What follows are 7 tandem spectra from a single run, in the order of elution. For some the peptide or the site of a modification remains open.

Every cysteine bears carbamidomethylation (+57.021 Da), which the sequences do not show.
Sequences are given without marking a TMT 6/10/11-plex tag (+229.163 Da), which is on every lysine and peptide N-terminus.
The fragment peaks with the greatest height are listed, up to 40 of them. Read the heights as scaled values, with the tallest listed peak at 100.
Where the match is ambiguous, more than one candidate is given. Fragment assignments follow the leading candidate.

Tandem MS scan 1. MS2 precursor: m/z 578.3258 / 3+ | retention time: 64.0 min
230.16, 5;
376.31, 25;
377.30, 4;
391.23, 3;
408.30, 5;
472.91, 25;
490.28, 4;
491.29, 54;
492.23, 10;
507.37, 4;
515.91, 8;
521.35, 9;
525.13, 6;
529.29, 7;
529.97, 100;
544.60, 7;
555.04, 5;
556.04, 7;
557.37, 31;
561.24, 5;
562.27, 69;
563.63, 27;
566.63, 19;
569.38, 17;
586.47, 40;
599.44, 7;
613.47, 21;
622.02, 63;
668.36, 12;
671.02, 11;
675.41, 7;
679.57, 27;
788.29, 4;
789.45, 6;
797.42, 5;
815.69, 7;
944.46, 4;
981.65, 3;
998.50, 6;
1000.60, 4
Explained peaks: 376.31: y1; 491.29: y2; 562.27: y3; 675.41: y4; 789.45: y5; 668.36: b4; 408.30: b5 2+; 944.46: b6; 472.91: b6 2+; 529.97: b7 2+; 586.47: b8 2+; 622.02: b9 2+; 679.57: b10 2+; 797.42: b5-H2O; 377.30: y1 isotope; 492.23: y2 isotope
Leading candidate: HSTIFENLAN[Deamidated]K
Confidence: 98%
Not ruled out: -
Mods: deamidation on N10; Intensity explained: 67%; From protein: Serotransferrin (TF, P02787); Residues: 226-236

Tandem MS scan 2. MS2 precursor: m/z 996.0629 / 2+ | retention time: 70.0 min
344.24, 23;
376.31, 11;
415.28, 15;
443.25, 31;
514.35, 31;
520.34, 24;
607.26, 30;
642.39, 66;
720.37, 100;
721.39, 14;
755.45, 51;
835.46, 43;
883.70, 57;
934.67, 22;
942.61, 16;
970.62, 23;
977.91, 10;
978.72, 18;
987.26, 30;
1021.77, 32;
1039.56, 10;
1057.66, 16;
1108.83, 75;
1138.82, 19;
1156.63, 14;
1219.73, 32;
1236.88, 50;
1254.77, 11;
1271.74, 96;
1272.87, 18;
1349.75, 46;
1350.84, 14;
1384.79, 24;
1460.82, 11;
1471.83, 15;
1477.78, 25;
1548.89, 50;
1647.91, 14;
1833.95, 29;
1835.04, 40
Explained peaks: 376.31: y1; 520.34: y3; 607.26: y4; 720.37: y5; 835.46: y6; 934.67: y7; 1021.77: y8; 1108.83: y9; 1236.88: y10; 1349.75: y11; 1477.78: y12; 1548.89: y13; 1647.91: y14; 344.24: b1; 443.25: b2; 514.35: b3; 642.39: b4; 755.45: b5; 883.70: b6; 970.62: b7; 1057.66: b8; 1156.63: b9; 1271.74: b10; 1384.79: b11; 1471.83: b12; 1460.82: y12-NH3; 1039.56: b8-H2O; 1254.77: b10-NH3; 415.28: a2; 942.61: a7; 987.26: prec-H2O 2+; 721.39: y5 isotope; 1272.87: b10 isotope; 1350.84: y11 isotope
Leading candidate: NVAQLQSSVDLSGSK
Confidence: 99%
Not ruled out: -
Mods: only the fixed ones; Intensity explained: 88%; From protein: IgGFc-binding protein (FCGBP, Q9Y6R7); Residues: 199-213

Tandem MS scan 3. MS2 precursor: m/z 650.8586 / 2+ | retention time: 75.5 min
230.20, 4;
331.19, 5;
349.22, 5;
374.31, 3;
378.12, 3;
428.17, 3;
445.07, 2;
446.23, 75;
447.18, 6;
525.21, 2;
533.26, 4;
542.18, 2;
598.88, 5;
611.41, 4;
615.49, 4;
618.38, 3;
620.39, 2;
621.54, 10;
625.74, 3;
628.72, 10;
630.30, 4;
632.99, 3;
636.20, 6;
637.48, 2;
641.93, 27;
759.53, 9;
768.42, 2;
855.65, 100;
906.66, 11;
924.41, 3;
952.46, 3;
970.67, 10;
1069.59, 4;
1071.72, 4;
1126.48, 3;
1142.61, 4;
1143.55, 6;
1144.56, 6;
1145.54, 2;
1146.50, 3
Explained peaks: 542.18: y4; 768.42: y6; 855.65: y7; 970.67: y8; 331.19: b1; 446.23: b2; 533.26: b3; 759.53: b5; 906.66: b6; 1069.59: b7; 1126.48: b8; 378.12: y3-NH3; 525.21: y4-NH3; 637.48: y5-H2O; 952.46: y8-H2O; 618.38: a4; 641.93: prec-H2O 2+; 447.18: b2 isotope
Leading candidate: TN[Deamidated]SILFYGR
Confidence: 99%
Not ruled out: -
Mods: deamidation on N2; Intensity explained: 74%

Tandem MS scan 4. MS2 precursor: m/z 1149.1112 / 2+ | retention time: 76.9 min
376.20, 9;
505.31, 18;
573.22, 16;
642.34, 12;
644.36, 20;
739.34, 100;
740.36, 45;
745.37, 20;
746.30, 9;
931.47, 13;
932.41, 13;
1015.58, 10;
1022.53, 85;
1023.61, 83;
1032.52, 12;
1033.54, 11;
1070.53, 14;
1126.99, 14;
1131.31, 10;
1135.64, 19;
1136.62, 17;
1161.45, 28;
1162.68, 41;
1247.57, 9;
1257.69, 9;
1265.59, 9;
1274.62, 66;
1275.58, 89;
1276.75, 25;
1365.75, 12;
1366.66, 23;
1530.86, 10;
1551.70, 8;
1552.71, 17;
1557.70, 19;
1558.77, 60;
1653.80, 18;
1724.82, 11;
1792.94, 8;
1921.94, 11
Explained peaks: 376.20: y1; 505.31: y2; 642.34: y3; 739.34: y4; 1022.53: y6; 1135.64: y7; 1365.75: y9; 1551.70: y10; 573.22: b4; 644.36: b5; 745.37: b6; 931.47: b7; 1032.52: b8; 1161.45: b9; 1274.62: b10; 1557.70: b12; 1247.57: y8-NH3; 1257.69: b10-NH3; 740.36: y4 isotope; 746.30: b6 isotope; 1136.62: y7 isotope
Leading candidate: SGAQATWTELPWPHEK selected as M+1
Confidence: 99%
Not ruled out: -
Mods: only the fixed ones; Intensity explained: 53%; From protein: Hemopexin (HPX, P02790); Residues: 387-402

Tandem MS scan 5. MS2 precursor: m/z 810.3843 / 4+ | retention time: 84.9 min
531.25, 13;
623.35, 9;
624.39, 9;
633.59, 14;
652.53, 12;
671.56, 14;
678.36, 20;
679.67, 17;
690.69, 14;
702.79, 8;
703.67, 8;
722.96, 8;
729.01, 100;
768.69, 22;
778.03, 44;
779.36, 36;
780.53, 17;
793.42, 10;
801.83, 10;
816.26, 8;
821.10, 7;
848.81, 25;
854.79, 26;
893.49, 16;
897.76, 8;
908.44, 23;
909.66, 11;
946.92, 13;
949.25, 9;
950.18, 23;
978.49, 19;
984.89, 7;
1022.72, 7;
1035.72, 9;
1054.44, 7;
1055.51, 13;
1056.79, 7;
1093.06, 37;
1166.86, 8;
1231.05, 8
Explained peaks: 531.25: y4; 678.36: y5; 779.36: y6; 908.44: y7; 1055.51: y8; 1093.06: y20 2+; 1054.44: b6; 702.79: b9 2+; 633.59: b14 3+; 652.53: b15 3+; 778.03: b19 3+; 1231.05: b20 2+; 671.56: b16 3+ or y12 2+; 729.01: b18 3+ or y20 3+; 780.53: y6 isotope
Leading candidate: WSSWYN[Deamidated]GHRPEPGLGGGDFETFENLR
Confidence: 90%
Not ruled out: -
Mods: deamidation on N6; Intensity explained: 54%; From protein: Mucin-5B (MUC5B, Q9HC84); Residues: 1340-1365

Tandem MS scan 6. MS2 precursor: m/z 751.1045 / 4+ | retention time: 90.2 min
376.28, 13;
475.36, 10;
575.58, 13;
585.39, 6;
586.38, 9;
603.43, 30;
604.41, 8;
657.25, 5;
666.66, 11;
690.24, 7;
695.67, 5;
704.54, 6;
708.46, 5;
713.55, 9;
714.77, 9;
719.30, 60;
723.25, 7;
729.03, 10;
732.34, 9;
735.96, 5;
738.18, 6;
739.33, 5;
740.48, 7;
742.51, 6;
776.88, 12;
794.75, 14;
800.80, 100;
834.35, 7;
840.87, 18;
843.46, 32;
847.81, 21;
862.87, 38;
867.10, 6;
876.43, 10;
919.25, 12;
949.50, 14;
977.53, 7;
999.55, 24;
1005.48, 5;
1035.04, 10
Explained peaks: nothing assigned
Leading candidate: no confident match

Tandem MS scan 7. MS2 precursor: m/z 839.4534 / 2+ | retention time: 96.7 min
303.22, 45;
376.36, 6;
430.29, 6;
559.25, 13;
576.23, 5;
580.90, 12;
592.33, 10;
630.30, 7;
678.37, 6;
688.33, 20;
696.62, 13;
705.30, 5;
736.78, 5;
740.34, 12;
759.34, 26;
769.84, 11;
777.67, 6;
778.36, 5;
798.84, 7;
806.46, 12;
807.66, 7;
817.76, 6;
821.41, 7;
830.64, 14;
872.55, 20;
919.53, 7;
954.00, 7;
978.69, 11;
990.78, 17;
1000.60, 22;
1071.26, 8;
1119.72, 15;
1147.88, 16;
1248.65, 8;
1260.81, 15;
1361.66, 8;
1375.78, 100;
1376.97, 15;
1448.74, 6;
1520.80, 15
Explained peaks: 303.22: y2; 678.37: y5; 806.46: y6; 919.53: y7; 990.78: y8; 1119.72: y9; 1248.65: y10; 1361.66: y11; 430.29: b2; 559.25: b3; 688.33: b4; 759.34: b5; 872.55: b6; 1000.60: b7; 1147.88: b8; 1260.81: b9; 1375.78: b10; 830.64: prec-H2O 2+; 1376.97: b10 isotope
Leading candidate: SLEEAIQFIN[Deamidated]QR
Confidence: 99%
Not ruled out: -
Mods: deamidation on N10; Intensity explained: 69%; From protein: Aldehyde dehydrogenase, dimeric NADP-preferring (ALDH3A1, P30838); Residues: 347-358

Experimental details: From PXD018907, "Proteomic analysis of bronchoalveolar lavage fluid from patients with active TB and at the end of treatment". Organism: Homo sapiens. Exploratory study of the host proteome in bronchoalveolar lavage fluid supernatant from tuberculosis patients, comparing active pretreatment TB cases with clinically cured patients at the end of standard 6-month therapy (one of whom later relapsed). All ten patient samples were multiplexed in a single TMT 10-plex set and fractionated into 10 fractions before LC-MS. Recorded for this sample: material: bronchoalveolar lavage fluid supernatant; mixed groups: active TB pretreatment and end of treatment in one TMT set; extract: albumin and IgG depleted, C18 StageTip fractionated peptides; fraction: fraction 5. The digesting enzyme was trypsin. Fragment spectra were generated by CID and measured on Orbitrap Fusion Lumos. The fragment scans are low resolution (about ±0.5 m/z).